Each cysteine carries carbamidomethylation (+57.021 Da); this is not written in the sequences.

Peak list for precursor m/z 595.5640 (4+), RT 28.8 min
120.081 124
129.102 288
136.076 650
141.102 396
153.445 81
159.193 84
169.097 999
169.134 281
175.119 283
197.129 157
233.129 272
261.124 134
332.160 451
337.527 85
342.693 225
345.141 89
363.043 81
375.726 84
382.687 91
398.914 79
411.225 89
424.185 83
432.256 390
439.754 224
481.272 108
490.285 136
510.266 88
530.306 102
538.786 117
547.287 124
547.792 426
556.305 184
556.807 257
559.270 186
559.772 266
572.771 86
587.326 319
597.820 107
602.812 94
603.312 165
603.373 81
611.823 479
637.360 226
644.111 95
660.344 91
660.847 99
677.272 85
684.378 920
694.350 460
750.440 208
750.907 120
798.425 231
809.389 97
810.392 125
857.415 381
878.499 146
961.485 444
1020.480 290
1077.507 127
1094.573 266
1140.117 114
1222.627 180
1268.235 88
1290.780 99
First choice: [Delta:H(2)C(2)]-RGHLFLQTDQPVYNPGQQVR, probability 0.40
Peak labels:
m/z 684.378: y6
m/z 136.076: Imm-Y
m/z 611.823: b10²⁺
m/z 961.485: y8
m/z 547.792: b9²⁺
m/z 587.326: y5
m/z 175.119: y1
m/z 169.134: int(PV-CO)
m/z 1094.573: b9
m/z 798.425: y7
m/z 637.360: b5
m/z 342.693: y6²⁺
m/z 439.754: b7²⁺
m/z 750.440: b6
m/z 1222.627: b10
m/z 603.312: b10-NH3²⁺
m/z 197.129: int(PV)
m/z 878.499: b7
m/z 490.285: b4
m/z 120.081: Imm-F
m/z 538.786: b9-H2O²⁺
m/z 481.272: b8-H2O²⁺
m/z 530.306: y4
m/z 660.847: b11²⁺ iso1
m/z 602.812: b10-H2O²⁺
m/z 660.344: b11²⁺
m/z 345.141: int(QTD)
m/z 510.266: int(PGQQV)
m/z 375.726: b6²⁺

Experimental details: Protein digestion was performed with trypsin. What were the spectra measured on? Q Exactive.